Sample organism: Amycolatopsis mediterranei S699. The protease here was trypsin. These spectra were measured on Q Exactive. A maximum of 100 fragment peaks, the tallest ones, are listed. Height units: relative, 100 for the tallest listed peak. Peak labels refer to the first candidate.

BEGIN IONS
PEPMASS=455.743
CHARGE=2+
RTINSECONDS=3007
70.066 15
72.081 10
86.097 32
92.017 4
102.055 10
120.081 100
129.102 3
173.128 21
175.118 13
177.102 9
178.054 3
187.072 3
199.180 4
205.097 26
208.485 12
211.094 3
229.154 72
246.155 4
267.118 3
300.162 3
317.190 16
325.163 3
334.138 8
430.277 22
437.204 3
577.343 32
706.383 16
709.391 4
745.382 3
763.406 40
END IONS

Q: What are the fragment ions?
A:
mz,ion
86.097,imm L/I
102.055,imm E
120.081,imm F
175.118,y1
177.102,a2
187.072,int GE
205.097,b2
246.155,y2
300.162,y3-NH3
317.190,y3
334.138,b3
430.277,y4
577.343,y5
706.383,y6
763.406,y7

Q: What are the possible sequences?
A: FGEFLAAR (99%)